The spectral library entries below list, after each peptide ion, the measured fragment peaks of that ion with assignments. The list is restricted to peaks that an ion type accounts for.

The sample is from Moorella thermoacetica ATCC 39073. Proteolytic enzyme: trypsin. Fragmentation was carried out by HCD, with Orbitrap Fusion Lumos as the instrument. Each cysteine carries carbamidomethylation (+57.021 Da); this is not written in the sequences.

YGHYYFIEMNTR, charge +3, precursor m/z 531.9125
120.081 272 imm(F)
136.076 412 imm(Y)
175.119 321 y1
358.152 160 b3
390.210 247 y3
521.254 570 y4
650.293 999 y5
684.278 172 b5
763.378 198 y6
803.352 155 a6
831.347 442 b6
Probability: 99%

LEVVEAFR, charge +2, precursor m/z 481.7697
120.081 48 imm(F)
171.149 59 int. VV-CO
175.119 94 y1
199.145 30 int. VV
201.124 40 int. EV-CO
215.139 523 a2
229.118 36 int. EV
243.134 525 b2
305.161 37 y2-NH3
322.187 27 y2
342.203 67 b3
376.197 29 y3-NH3
393.225 149 y3
522.268 338 y4
621.336 561 y5
720.405 999 y6
831.436 54 y7-H2O
849.448 274 y7
Probability: 99%

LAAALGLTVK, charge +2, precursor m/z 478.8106
129.103 248 y1-H2O
147.113 190 y1
157.134 652 a2
185.129 601 b2
214.119 183 int. AAA
256.166 484 b3
313.187 265 int. AALG
517.338 347 y5
630.419 428 y6
701.456 393 y7
772.494 999 y8
843.533 551 y9
Probability: 99%